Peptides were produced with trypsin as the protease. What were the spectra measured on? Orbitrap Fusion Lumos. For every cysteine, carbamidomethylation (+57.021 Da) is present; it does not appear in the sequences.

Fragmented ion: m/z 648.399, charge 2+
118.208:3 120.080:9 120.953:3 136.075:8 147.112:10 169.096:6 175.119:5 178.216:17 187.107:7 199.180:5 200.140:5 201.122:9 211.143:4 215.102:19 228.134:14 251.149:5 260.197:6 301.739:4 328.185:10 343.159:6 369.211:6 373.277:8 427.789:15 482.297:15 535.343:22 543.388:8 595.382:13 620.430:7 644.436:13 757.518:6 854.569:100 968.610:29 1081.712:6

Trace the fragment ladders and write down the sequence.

The 2+ precursor at m/z 648.399 corresponds to a neutral mass of 1294.783 Da.

y ions read from the C-terminal end; the starting point is water plus a proton (19.018):
y1 147.112: +128.094 = K
y2 260.197: +113.085 = L/I
y3 373.277: +113.080 = L/I
y5 543.388: +170.111 = possibly A + V, or G + L/I
y6 644.436: +101.048 = T
y7 757.518: +113.082 = L/I
y8 854.569: +97.051 = P
y9 968.610: +114.041 = N
How far from the last y ion to MH+? 327.18 = a gap, not read here

We read the b series from the N-terminus, starting from a proton (1.007):
b2 215.102: +214.095 = possibly D + V
b3 328.185: +113.083 = L/I

These singly charged ions give only part of the sequence: [214.095]LNPLT[170.111]LLK. Leu and Ile weigh the same, so both are written L.

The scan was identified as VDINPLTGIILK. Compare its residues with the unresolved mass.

214.095: VD, 214.095 by calculation
170.111: GI, 170.106 by calculation
Calculated mass 1294.786 Da; observed 1294.783 Da.

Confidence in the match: confident
Fragment annotation: [(147.112, "y1"), (187.107, "a2"), (200.140, "int(IN-CO)"), (211.143, "int(PL)"), (215.102, "b2"), (228.134, "int(IN)"), (260.197, "y2"), (328.185, "b3"), (343.159, "int(DIN)"), (369.211, "int(PLTG)"), (373.277, "y3"), (427.789, "y8++"), (482.297, "int(PLTGI)"), (543.388, "y5"), (595.382, "int(PLTGII)"), (644.436, "y6"), (757.518, "y7"), (854.569, "y8"), (968.610, "y9")]